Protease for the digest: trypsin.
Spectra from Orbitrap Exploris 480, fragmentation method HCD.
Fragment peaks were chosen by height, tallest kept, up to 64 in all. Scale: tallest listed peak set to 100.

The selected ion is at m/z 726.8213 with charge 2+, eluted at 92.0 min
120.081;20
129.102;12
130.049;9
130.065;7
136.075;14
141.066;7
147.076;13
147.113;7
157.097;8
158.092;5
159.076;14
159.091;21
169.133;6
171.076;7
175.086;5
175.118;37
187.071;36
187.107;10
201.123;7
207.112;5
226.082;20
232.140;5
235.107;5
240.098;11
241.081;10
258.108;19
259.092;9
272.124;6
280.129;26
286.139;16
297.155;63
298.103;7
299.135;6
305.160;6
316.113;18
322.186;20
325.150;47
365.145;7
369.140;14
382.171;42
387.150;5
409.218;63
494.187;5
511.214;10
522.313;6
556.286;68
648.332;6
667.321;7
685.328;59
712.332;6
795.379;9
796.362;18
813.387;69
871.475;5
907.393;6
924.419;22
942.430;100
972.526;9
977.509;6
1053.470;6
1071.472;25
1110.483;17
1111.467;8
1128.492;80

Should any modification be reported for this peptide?
Yes, the peptide carries cyclisation to pyroglutamate on the N-terminus.

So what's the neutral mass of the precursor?
The expression (m/z − 1.00728) × 2 evaluates to 1451.628 Da.

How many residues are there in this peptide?
It has 12 residues.

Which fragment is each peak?
175.118  y1
322.186  y2
409.218  y3
556.286  y4
685.328  y5
813.387  y6
942.430  y7
1071.472  y8
1128.492  y9
226.082  b2
325.150  b3
382.171  b4
511.214  b5
158.092  y1-NH3
305.160  y2-NH3
667.321  y5-H2O
795.379  y6-H2O
796.362  y6-NH3
924.419  y7-H2O
1053.470  y8-H2O
1110.483  y9-H2O
1111.467  y9-NH3
365.145  b4-NH3
494.187  b5-NH3
297.155  a3
129.102  internal VG-CO
157.097  internal VG
159.076  internal GE-CO
187.071  internal GE
207.112  internal FS-CO
235.107  internal FS
240.098  internal EQ-H2O
241.081  internal EE-H2O
258.108  internal EQ
259.092  internal EE
286.139  internal VGE
298.103  internal GEE-H2O
316.113  internal GEE
369.140  internal EEQ-H2O
387.150  internal EEQ
120.081  imm. F

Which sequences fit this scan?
{"[Gln->pyro-Glu]-QNVGEEQEFSFR": "secure, 99%"}

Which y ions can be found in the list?
y1, y2, y3, y4, y5, y6, y7, y8 and y9.

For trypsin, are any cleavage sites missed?
Missed sites: 0.

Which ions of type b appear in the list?
b2, b3, b4 and b5.

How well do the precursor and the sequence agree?
Against the calculated m/z of 726.8231, the error is -2.5 ppm.